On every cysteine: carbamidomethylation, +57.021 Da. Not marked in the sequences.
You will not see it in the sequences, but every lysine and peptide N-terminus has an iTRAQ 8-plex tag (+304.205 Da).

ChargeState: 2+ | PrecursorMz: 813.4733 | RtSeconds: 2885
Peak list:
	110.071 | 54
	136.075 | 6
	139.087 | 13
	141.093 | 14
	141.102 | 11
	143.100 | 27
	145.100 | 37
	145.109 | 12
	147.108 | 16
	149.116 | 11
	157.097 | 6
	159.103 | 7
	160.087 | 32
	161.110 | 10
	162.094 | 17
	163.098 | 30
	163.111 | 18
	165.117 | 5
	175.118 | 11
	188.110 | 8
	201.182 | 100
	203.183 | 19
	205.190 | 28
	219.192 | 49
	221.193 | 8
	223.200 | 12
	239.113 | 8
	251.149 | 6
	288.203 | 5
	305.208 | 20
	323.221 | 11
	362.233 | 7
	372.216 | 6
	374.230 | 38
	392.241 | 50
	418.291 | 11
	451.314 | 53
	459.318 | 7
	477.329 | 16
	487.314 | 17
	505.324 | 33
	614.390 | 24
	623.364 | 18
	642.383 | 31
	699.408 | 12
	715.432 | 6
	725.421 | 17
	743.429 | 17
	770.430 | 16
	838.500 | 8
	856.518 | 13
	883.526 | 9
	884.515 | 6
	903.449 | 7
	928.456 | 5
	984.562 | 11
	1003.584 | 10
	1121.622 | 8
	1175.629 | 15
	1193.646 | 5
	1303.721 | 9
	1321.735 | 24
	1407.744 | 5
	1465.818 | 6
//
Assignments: 110.071 immonium H | 451.314 y1 | 392.241 b1 | 505.324 b2 | 642.383 b3 | 614.390 a3 | 623.364 y3 | 487.314 b2-18 | 743.429 b4 | 725.421 b4-18 | 770.430 y4 | 477.329 a2 | 1175.629 b8 | 856.518 b5 | 984.562 y6 | 1003.584 b6 | 883.526 y5 | 1121.622 y7 | 838.500 b5-18 | 372.216 b4^2 | 715.432 a4
Peptide matches:
#1 SLHTLFGDK (99%)
PTMs: only the fixed ones; Theoretical neutral mass: 1624.9398 Da; Share of listed intensity explained: 38%; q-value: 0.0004; Protein: Albumin (ALB, P02768); Measured neutral mass: 1624.932 Da

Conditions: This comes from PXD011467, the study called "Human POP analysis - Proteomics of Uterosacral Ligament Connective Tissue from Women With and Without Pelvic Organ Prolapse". The material is from Homo sapiens. Recorded for this sample: material: uterosacral ligament connective tissue. Peptides were produced with trypsin as the protease. Instrument: Q Exactive.